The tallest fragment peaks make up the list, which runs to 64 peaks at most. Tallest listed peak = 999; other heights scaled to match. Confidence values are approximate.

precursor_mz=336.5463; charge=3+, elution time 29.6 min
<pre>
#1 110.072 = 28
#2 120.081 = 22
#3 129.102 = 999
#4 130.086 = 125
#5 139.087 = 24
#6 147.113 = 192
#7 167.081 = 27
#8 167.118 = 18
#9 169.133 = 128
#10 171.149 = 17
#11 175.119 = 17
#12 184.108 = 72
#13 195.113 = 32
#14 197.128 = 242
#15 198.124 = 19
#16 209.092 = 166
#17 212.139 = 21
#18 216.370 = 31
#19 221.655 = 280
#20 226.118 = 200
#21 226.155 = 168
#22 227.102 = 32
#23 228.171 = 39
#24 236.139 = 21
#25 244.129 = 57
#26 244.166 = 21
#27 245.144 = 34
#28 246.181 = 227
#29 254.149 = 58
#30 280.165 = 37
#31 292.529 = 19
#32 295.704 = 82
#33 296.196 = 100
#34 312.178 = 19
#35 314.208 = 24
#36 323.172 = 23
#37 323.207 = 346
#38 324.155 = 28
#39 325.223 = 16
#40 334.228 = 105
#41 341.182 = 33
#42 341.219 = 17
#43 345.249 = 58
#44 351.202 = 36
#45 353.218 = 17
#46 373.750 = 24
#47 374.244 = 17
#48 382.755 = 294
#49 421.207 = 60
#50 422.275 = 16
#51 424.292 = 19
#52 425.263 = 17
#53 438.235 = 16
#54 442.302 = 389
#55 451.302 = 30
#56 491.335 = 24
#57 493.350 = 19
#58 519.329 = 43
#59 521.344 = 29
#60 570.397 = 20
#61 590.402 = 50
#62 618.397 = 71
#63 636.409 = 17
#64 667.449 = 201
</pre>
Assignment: PPKKDVPVK - about even, 60%; or PPKKDPVVK - less likely, 35%
The peaks leave doubt about the order of one residue pair.
Marked peaks under the best match:
147.113,y1 +K
246.181,y2 +V
442.302,y4 +VP
221.655,y4++
195.113,b2 +PP
323.207,b3 +K
451.302,b4 +K
226.155,b4++
129.102,y1-H2O
130.086,y1-NH3
228.171,y2-H2O
325.223,y3-H2O
424.292,y4-H2O
167.118,a2
296.196,internal-VPV

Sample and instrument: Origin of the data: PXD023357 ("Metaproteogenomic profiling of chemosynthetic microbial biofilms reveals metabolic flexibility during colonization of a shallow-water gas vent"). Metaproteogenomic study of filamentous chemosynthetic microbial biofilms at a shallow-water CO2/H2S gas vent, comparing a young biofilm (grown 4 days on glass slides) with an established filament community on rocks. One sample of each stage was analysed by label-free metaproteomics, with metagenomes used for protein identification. Experimental condition: organism: microbial mat metagenome (Epsilon- and Gammaproteobacteria); material: filamentous microbial biofilm; setting: shallow-water marine gas vent, about 3 m depth; extract: total protein, Laemmli buffer and urea, in-gel trypsin digest; method: label-free nanoLC-MS/MS, C18, Q Exactive HF, data-dependent acquisition. Protease for the digest: trypsin.